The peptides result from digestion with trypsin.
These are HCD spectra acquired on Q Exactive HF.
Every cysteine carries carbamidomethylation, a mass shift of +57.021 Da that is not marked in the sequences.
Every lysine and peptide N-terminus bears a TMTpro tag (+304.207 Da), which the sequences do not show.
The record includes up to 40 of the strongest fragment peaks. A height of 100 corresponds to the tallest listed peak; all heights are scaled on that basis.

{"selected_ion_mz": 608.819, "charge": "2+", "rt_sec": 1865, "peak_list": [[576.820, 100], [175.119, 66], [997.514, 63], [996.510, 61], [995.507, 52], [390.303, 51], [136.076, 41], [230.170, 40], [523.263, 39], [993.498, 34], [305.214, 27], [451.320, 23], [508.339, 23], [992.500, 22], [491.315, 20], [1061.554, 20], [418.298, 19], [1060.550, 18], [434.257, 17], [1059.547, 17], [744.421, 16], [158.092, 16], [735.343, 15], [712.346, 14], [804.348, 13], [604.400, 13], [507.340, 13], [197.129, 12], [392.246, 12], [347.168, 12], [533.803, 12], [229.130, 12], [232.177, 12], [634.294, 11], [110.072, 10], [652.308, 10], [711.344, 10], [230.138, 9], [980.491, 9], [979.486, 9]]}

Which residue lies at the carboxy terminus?
R (arginine).

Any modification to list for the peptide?
Yes - oxidation on M2.

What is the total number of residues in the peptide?
Number of residues: 8.

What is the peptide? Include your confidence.
IM(ox)EGGYAR
Est. probability: 99%
Alternatives: none in contention

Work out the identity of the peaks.
y1+ at 175.119, y5+ at 523.263, y6+ at 652.308, b1+ at 418.298, y1-NH3+ at 158.092, y2-NH3+ at 229.130, y6-H2O+ at 634.294, y7-CH4SO+ at 735.343, b5-CH4SO+ at 744.421, a1+ at 390.303, p-CH4SO++ at 576.820, immonium Y at 136.076, tag ion at 305.214

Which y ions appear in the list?
y1, y5 and y6.